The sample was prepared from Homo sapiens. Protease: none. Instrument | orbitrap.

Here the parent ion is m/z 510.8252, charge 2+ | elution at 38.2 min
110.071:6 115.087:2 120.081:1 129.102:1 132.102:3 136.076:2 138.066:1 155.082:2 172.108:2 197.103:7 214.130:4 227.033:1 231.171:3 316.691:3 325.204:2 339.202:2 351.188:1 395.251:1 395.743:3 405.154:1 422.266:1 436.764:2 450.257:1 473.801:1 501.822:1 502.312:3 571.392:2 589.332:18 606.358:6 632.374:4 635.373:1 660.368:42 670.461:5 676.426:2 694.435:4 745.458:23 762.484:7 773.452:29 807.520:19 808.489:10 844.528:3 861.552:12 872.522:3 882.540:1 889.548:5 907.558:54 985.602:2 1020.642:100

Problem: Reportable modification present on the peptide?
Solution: Negative.

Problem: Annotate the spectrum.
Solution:
1020.642,precursor
660.368,b6-NH3
773.452,b7-NH3
807.520,y7
589.332,b5-NH3
861.552,a8
197.103,b2-NH3
606.358,b5
110.071,immonium H
670.461,y6
889.548,b8
214.130,b2
395.743,b7(2+)
132.102,y1
231.171,y2
502.312,precursor-NH3(2+)
872.522,b8-NH3
339.202,b6(2+)
436.764,b8-NH3(2+)
571.392,y5
473.801,y8-NH3(2+)
351.188,b3
450.257,b4
422.266,a4
501.822,precursor-H2O(2+)

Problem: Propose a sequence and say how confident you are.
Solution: GRHVRALVL (prob. 99%)